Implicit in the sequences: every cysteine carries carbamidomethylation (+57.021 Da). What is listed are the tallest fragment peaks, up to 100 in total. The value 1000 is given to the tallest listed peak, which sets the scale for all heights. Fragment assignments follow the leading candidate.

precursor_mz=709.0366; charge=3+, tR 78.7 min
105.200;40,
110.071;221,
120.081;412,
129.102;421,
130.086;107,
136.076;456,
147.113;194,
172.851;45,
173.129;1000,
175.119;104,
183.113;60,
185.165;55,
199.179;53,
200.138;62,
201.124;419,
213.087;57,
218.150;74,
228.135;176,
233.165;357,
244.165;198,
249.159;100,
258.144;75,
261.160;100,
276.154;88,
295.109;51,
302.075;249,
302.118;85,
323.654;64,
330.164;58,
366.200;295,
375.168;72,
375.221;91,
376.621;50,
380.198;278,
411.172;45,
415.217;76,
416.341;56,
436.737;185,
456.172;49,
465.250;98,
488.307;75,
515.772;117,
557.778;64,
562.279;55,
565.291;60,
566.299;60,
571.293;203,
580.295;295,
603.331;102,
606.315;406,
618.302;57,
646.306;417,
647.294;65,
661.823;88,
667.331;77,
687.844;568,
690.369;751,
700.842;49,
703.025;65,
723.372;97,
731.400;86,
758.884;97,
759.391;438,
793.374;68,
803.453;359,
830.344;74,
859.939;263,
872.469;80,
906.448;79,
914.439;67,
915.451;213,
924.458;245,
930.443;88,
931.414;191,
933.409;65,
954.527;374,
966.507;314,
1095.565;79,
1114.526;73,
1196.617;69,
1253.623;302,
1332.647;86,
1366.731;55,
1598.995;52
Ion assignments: 110.071 imm(H), 129.102 y1-H2O, 130.086 y1-NH3, 136.076 imm(Y), 147.113 y1, 173.129 int. IS-CO, 183.113 int. IS-H2O, 200.138 a2, 201.124 int. IS, 228.135 b2, 258.144 y2-H2O, 276.154 y2, 323.654 b6++, 375.221 y3, 380.198 b7++, 415.217 int. SDLV, 436.737 b8++, 465.250 b9++, 488.307 y4, 515.772 b10++, 571.293 b11-H2O++, 580.295 b11++, 603.331 y5, 618.302 y11-H2O++, 646.306 b6, 661.823 b12++, 690.369 y6, 703.025 p-H2O+++, 731.400 y13-H2O++, 759.391 b7, 803.453 y7, 872.469 b8, 966.507 y8, 1095.565 y9, 1196.617 y10, 1253.623 y11, 1366.731 y12
Possible sequences:
1. LNSHGHIIGTEYISDLVEK	0.99
Modified residues: none | Chemical formula: C94H149N25O31 | Matched intensity: 57% | Bond coverage: 14 of 18 | Precursor neutral mass: 2124.088 Da | Order not fixed by the main ion series: L1-N2, S3-H6

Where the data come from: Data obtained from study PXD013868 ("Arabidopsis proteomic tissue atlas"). Sample source (organism): Arabidopsis thaliana. Conditions of this sample: strain: Columbia-0; genotype: wild type. For digestion, trypsin was used. Fragmentation: HCD; instrument: Q Exactive HF.